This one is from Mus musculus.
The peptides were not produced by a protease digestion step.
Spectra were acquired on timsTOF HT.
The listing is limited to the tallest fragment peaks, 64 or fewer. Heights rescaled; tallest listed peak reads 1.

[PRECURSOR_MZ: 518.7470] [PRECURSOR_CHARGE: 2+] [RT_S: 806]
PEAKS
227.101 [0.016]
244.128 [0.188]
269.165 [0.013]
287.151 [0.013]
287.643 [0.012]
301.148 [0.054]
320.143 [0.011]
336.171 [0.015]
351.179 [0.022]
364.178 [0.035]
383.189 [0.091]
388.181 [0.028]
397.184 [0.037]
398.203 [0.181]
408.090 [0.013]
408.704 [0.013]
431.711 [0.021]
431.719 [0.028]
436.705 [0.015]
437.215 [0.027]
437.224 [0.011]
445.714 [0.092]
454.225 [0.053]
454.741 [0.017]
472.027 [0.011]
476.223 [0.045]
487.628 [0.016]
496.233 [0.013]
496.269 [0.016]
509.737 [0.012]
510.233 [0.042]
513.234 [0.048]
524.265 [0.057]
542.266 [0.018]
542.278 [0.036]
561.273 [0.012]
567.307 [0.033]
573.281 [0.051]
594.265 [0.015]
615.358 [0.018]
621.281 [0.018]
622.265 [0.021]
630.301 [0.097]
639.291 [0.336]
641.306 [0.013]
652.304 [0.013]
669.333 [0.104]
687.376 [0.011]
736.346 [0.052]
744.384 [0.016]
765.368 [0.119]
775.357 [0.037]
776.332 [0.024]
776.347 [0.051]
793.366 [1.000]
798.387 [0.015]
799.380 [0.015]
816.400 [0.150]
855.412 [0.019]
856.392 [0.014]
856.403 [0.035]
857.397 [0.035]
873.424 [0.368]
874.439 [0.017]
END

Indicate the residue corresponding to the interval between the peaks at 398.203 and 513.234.
The separation is 115.031, consistent with aspartate (D) at residue mass 115.027.

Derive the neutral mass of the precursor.
1035.479 Da = 2 × (m/z − 1.00728).

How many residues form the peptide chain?
9 residues.

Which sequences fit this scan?
YGFRDPGPQ
ID confidence: 99%

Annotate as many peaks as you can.
- 227.101: y2-NH3
- 244.128: y2
- 301.148: y3
- 320.143: b5++
- 388.181: b7-H2O++
- 397.184: b7++
- 398.203: y4
- 408.704: y7++
- 436.705: b8-H2O++
- 437.215: y8++
- 445.714: b8++
- 476.223: internal-GFRD
- 496.269: a4
- 509.737: p-H2O++
- 510.233: p-NH3++
- 513.234: y5
- 524.265: b4
- 621.281: b5-H2O
- 622.265: b5-NH3
- 639.291: b5
- 652.304: y6-NH3
- 669.333: y6
- 736.346: b6
- 765.368: a7
- 775.357: b7-H2O
- 776.332: b7-NH3
- 793.366: b7
- 798.387: y7-H2O
- 799.380: y7-NH3
- 816.400: y7
- 855.412: y8-H2O
- 856.392: y8-NH3
- 873.424: y8

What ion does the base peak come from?
What appears at m/z 793.366 is b7, namely the first 7 residues (YGFRDPG), charge 1+.

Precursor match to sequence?
m/z (calc) = 518.7460; error = +2.0 ppm.

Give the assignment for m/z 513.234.
The peak at m/z 513.234 is the ion y5, which here means the last 5 residues (DPGPQ), charge 1+.